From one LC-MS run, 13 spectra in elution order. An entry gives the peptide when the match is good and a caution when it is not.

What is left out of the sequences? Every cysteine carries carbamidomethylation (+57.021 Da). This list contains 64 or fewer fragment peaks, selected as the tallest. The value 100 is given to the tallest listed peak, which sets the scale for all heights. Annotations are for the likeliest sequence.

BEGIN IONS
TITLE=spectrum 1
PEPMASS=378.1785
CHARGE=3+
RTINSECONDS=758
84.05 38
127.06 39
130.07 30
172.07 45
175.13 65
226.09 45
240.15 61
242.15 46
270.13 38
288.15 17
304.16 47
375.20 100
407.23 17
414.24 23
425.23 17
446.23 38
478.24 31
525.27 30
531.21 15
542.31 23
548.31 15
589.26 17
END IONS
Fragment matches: no ion series assigned
Interpretation: unidentified

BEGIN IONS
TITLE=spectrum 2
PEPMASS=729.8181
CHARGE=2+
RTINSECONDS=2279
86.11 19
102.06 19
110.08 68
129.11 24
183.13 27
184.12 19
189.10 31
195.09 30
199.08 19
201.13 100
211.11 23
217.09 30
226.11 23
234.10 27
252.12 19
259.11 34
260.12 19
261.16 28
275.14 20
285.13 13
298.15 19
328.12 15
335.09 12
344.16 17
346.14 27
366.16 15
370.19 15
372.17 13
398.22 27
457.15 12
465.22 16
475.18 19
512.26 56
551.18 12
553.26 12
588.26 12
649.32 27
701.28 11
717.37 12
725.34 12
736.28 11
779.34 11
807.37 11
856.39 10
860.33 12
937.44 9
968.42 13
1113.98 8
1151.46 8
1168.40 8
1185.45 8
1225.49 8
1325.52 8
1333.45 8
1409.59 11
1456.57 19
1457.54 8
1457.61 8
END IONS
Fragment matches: no ion series assigned
Interpretation: no confident match

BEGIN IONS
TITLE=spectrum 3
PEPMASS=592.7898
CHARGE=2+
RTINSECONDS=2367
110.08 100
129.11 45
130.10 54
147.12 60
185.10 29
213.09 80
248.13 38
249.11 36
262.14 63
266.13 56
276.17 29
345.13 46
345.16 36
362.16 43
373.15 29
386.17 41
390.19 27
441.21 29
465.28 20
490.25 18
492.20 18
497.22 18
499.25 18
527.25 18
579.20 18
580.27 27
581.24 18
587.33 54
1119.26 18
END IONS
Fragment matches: no ion series assigned
Interpretation: unidentified

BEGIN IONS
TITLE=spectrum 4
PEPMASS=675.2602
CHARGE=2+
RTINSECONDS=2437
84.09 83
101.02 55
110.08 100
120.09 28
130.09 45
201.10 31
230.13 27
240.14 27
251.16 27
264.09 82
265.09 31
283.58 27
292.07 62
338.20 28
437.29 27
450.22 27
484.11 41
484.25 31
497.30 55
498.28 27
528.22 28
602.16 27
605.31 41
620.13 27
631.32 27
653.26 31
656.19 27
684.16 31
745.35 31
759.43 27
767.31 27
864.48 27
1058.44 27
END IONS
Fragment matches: no ion series assigned
Interpretation: no reliable match

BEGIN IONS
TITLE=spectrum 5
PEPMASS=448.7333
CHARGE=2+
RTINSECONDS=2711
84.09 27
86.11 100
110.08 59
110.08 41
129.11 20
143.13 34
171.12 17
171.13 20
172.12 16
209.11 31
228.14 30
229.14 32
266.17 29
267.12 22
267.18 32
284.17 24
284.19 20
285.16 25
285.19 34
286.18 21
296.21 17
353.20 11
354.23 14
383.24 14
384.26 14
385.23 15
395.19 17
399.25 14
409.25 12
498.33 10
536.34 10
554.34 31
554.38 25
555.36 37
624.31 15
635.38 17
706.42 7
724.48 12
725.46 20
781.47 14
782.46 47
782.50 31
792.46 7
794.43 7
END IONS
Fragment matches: no ion series assigned
Interpretation: no reliable match

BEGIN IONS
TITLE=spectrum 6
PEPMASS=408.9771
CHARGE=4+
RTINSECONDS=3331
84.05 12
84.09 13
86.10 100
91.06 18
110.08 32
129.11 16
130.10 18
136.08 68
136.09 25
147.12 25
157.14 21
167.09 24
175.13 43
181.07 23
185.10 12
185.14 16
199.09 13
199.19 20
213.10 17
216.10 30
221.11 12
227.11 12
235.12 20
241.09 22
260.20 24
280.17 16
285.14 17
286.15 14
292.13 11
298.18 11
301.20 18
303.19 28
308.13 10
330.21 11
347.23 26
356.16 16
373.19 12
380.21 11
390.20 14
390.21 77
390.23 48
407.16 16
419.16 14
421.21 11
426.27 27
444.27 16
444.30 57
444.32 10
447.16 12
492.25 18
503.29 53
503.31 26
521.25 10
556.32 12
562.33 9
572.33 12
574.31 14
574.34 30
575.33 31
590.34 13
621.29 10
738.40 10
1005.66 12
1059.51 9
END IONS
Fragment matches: no ion series assigned
Interpretation: unassigned

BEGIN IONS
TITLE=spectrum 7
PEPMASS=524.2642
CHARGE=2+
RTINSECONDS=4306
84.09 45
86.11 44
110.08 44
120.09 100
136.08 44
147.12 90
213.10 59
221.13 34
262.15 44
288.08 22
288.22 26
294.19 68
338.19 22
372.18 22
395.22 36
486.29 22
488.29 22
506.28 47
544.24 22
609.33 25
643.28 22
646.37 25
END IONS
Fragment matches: no ion series assigned
Interpretation: not identified

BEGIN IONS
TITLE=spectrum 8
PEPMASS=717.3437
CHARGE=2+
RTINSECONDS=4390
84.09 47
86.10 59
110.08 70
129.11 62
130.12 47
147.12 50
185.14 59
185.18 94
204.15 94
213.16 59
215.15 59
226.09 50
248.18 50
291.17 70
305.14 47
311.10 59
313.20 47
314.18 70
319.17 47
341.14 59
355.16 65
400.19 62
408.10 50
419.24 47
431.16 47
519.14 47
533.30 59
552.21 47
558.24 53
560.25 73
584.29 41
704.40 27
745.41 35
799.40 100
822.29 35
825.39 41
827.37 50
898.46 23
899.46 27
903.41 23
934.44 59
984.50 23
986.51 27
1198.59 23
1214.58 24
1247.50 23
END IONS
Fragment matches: no ion series assigned
Interpretation: no reliable match

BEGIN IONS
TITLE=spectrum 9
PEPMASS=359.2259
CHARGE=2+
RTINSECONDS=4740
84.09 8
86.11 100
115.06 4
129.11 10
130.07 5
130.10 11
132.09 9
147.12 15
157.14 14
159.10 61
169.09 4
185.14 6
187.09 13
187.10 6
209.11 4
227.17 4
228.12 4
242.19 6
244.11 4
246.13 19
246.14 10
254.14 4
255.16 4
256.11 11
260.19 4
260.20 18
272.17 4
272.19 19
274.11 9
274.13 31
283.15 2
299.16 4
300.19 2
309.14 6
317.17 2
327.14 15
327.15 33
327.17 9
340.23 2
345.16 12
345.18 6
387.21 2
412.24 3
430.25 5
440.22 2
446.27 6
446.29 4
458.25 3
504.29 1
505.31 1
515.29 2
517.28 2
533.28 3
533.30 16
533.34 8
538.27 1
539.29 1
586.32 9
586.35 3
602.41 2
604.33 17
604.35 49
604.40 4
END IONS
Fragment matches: no ion series assigned
Interpretation: not identified

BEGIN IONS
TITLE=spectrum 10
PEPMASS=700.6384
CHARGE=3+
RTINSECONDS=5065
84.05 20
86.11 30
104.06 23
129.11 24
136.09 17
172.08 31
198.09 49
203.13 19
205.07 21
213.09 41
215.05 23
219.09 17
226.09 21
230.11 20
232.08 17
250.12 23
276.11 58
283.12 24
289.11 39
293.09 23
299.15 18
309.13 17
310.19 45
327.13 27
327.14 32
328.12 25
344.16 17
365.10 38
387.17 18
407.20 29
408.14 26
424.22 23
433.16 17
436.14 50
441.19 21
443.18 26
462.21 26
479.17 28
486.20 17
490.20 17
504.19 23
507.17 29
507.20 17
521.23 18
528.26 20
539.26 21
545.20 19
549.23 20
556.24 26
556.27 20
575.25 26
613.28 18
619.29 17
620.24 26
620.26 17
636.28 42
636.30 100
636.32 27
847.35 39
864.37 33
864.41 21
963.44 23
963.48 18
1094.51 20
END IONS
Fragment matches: 327.13 internal-NPD, 407.20 y3-NH3, 424.22 y3, 436.14 b4, 507.17 b5, 521.23 y4-H2O, 620.26 b6, 636.30 y5, 847.35 y7-NH3, 963.44 y8, 1094.51 y9
Interpretation: ACGM[+15.9949]AIGNQSMVNNPDNYK (low, 45%)

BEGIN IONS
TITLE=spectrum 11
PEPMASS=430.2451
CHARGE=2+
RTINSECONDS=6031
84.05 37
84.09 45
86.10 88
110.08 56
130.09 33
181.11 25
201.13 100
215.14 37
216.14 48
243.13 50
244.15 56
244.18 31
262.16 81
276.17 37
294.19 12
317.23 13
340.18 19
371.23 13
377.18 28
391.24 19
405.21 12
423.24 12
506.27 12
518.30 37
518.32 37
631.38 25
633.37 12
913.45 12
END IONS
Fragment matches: no ion series assigned
Interpretation: no peptide assigned

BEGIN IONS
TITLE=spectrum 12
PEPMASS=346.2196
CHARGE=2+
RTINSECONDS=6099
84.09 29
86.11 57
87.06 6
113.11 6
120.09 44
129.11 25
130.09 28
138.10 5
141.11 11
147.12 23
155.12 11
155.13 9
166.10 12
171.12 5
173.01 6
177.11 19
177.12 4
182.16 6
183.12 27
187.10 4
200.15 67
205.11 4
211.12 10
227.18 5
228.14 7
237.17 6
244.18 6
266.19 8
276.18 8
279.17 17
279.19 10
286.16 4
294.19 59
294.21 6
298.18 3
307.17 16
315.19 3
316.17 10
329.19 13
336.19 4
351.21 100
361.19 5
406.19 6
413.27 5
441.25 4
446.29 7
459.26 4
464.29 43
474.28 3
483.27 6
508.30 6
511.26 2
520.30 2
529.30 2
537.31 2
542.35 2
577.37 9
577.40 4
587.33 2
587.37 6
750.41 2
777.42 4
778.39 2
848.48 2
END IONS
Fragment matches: no ion series assigned
Interpretation: no reliable match

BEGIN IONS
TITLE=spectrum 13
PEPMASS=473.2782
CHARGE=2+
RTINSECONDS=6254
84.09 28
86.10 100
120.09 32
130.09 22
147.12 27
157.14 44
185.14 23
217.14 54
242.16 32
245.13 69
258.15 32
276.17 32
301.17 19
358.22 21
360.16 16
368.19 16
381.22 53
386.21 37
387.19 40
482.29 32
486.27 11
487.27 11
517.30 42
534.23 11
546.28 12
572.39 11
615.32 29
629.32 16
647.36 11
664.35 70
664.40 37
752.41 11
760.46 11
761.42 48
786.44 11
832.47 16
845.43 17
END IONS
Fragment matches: 381.22 y6++, 386.21 y3-H2O, 387.19 y3-NH3, 517.30 y4, 615.32 internal-PFLQE, 647.36 y5-NH3, 664.35 y5, 761.42 y6, 832.47 y7
Interpretation: IAPFLQEK (moderate, 80%)

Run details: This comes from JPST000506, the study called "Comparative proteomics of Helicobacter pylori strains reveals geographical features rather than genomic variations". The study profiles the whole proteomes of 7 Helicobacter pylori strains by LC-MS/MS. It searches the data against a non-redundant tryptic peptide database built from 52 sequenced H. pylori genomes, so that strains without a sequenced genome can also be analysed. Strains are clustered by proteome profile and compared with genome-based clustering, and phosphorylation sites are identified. The sample: organism: Helicobacter pylori. The digest was prepared with trypsin.